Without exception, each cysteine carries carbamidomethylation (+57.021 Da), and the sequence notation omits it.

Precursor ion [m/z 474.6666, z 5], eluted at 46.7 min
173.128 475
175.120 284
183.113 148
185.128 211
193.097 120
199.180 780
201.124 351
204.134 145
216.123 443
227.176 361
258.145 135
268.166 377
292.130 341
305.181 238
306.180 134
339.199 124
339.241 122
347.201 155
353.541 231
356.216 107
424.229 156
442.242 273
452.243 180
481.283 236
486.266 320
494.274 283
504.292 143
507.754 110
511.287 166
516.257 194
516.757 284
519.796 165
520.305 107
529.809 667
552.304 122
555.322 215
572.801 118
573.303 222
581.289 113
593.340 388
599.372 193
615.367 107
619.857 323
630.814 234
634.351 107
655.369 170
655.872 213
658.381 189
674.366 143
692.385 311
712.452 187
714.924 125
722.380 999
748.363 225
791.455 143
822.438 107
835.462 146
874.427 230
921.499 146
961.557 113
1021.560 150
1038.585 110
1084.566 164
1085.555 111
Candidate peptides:
1. SGFVEKPEPLQVPGLVHLHTGK, 0.99
Elemental formula: C109H173N29O30; Calculated mass: 2368.2903 Da; Precursor error: +2.7 ppm; Matched intensity: 29%; Backbone bonds with an ion: 11 of 21; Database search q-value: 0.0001; Organism: Streptomyces peucetius; Measured neutral mass: 2368.297 Da; Stretches of unproven order: S1-F3, V4-E8, P9-L10, Q11-V12, G14-L15, G21-K22
Fragment assignments:
173.128 475 ?
175.120 284 ?
183.113 148 ?
185.128 211 ?
193.097 120 ?
199.180 780 ?
201.124 351 ?
204.134 145 y2+
216.123 443 ?
227.176 361 ?
258.145 135 ?
268.166 377 internal PGL
292.130 341 b3+
305.181 238 y3+
306.180 134 ?
339.199 124 internal PLQ
339.241 122 ?
347.201 155 ?
353.541 231 y10+++
356.216 107 ?
424.229 156 y4-H2O+
442.242 273 y4+
452.243 180 ?
481.283 236 y9++
486.266 320 ?
494.274 283 ?
504.292 143 internal PGLVH
507.754 110 ?
511.287 166 ?
516.257 194 ?
516.757 284 ?
519.796 165 ?
520.305 107 ?
529.809 667 y10++
552.304 122 ?
555.322 215 y5+
572.801 118 ?
573.303 222 ?
581.289 113 ?
593.340 388 ?
599.372 193 ?
615.367 107 ?
619.857 323 ?
630.814 234 ?
634.351 107 ?
655.369 170 ?
655.872 213 ?
658.381 189 ?
674.366 143 y6-H2O+
692.385 311 y6+
712.452 187 ?
714.924 125 ?
722.380 999 ?
748.363 225 ?
791.455 143 y7+
822.438 107 ?
835.462 146 ?
874.427 230 b8+
921.499 146 ?
961.557 113 y9+
1021.560 150 ?
1038.585 110 ?
1084.566 164 b10+
1085.555 111 ?

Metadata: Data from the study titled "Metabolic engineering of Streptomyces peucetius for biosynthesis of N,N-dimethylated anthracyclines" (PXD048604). The sample derives from Streptomyces peucetius subsp. caesius. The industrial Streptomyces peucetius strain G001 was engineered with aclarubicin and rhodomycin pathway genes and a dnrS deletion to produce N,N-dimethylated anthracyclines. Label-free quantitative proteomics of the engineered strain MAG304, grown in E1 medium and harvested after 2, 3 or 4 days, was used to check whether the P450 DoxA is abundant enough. The peptides result from digestion with trypsin. Data were collected with HCD fragmentation on Q Exactive HF.